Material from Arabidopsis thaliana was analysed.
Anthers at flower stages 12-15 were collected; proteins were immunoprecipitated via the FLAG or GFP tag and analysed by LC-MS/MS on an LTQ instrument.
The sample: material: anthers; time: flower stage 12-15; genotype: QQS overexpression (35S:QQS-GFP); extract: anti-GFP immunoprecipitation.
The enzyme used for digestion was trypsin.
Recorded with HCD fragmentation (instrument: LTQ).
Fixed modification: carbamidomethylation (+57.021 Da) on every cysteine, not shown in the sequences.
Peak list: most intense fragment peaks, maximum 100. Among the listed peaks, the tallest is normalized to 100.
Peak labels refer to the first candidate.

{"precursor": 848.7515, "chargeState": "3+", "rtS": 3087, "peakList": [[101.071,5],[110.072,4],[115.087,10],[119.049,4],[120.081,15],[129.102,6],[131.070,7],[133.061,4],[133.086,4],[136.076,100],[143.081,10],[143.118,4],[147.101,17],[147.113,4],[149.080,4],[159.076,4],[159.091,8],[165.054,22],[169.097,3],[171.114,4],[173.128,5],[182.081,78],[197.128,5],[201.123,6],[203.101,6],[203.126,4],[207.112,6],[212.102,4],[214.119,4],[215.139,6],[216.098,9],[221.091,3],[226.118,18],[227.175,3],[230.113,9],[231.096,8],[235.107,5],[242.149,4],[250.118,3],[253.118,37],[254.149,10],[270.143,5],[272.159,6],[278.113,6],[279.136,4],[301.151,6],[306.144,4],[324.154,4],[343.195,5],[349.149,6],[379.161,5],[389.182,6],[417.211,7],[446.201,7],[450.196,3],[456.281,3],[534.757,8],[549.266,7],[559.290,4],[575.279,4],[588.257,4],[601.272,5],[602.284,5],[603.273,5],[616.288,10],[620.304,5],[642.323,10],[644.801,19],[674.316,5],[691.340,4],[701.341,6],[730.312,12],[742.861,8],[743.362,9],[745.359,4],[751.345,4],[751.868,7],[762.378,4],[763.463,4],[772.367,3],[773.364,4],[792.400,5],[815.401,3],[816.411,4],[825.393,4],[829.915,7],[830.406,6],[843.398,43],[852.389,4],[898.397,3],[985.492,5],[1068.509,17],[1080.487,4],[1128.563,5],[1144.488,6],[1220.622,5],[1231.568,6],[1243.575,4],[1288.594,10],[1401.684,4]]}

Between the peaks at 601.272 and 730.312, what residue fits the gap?
The distance between the peaks is 129.040, which fits the residue mass of glutamate (E), 129.043.

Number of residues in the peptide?
It has 24 residues.

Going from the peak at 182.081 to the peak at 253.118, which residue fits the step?
The residue matching the gap of 71.037 is alanine (A), residue mass 71.037.

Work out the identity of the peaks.
- 136.076: Y immonium
- 182.081: y1
- 843.398: b8
- 253.118: y2
- 644.801: b12++
- 226.118: internal PQ
- 1068.509: b10
- 730.312: b7
- 143.081: internal AA
- 1288.594: b12
- 115.087: internal AA-CO
- 254.149: internal GLT-H2O
- 616.288: b11++
- 230.113: b3
- 743.362: b14-H2O++ 13C
- 216.098: internal TN
- 742.861: b14-H2O++
- 534.757: b10++
- 751.868: b14++
- 829.915: b16++
- 446.201: b5-H2O
- 215.139: internal LT
- 1231.568: b11
- 349.149: internal QYG
- 272.159: internal GLT
- 278.113: internal NY
- 389.182: internal PQY
- 701.341: b13++
- 201.123: internal TV
- 101.071: Q immonium
- 173.128: internal TV-CO
- 601.272: b6
- 792.400: b15-H2O++
- 985.492: b19-NH3++
- 379.161: internal TNY
- 197.128: internal LT-H2O
- 235.107: y2-H2O
- 324.154: y3
- 1401.684: b13
- 306.144: y3-H2O
- 159.076: b2
- 171.114: internal GL
- 559.290: internal PQYGL
- 110.072: H immonium
- 143.118: internal GL-CO
- 825.393: b8-H2O
- 214.119: internal AAA
- 212.102: b3-H2O
- 221.091: internal YG
- 250.118: internal NY-CO
- 815.401: a8
- 450.196: internal TNYA

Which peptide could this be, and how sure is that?
ASAYAHELPQYGLTVGLTNYAAAY (secure)

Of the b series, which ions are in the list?
b2, b3, b6, b7, b8, b10, b11, b12, b13, b14 and b16.

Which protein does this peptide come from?
Large ribosomal subunit protein uL18z (RPL5A, Q8LBI1), residues 76 to 99; it is shared, with other genes numbering 4.

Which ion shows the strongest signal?
The signal at m/z 136.076 corresponds to Y immonium, namely the immonium ion of tyrosine.